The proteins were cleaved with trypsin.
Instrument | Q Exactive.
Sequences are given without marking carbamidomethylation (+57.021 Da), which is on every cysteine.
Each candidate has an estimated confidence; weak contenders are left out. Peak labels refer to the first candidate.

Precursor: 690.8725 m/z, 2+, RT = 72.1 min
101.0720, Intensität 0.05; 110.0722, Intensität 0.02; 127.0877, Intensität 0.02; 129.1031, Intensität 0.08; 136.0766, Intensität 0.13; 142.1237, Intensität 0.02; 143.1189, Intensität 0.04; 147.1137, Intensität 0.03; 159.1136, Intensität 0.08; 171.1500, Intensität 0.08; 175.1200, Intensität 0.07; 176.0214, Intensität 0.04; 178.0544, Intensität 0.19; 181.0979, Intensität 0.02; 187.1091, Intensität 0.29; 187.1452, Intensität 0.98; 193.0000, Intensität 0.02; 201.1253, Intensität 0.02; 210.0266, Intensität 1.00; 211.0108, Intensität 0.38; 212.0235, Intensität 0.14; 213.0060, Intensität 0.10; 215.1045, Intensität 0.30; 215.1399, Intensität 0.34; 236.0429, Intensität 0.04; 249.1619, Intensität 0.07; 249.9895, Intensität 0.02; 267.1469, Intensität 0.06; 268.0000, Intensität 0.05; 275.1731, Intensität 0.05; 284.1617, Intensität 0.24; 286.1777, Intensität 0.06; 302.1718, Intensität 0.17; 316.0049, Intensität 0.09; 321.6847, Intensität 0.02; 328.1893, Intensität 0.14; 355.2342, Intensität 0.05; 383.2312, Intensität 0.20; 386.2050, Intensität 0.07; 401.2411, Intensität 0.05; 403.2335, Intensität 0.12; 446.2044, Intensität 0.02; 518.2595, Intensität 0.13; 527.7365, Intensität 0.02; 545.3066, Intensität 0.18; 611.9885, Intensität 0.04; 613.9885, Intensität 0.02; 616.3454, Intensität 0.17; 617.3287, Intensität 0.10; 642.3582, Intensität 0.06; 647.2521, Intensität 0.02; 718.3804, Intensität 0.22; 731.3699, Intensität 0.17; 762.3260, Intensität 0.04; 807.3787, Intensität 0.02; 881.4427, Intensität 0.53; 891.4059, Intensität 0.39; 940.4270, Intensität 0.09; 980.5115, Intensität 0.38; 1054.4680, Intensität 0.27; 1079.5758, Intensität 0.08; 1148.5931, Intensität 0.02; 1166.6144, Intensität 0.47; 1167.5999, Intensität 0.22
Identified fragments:
187.1452,a2
881.4427,y8
1166.6144,y11
980.5115,y9
215.1399,b2
187.1091,internal SV
284.1617,b3-H2O
718.3804,y7
383.2312,b4-H2O
302.1718,b3
136.0766,imm. Y
518.2595,y5
403.2335,y4
617.3287,y6
159.1136,internal SV-CO
129.1031,y1-H2O
1079.5758,y10
386.2050,y4-NH3
286.1777,internal SVV
401.2411,b4
275.1731,y3
101.0720,imm. Q
147.1137,y1
201.1253,y2-NH3
1148.5931,y11-H2O
Peptide candidates:
- TISVVYTVDQGAK	0.99
Modifications: none
Calculated monoisotopic mass: 1379.7296 Da
Error: +0.6 ppm
Bond coverage: 10 of 12
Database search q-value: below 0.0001
Measured neutral mass: 1379.730 Da
Likely co-fragmented peptide: DVLYCDAPSSVR/2 at m/z 691.33, with y1 175.1200, b2 215.1045, b3 328.1893, y5 545.3066, y6 616.3454, y7 731.3699, y8 891.4059, y9 1054.4680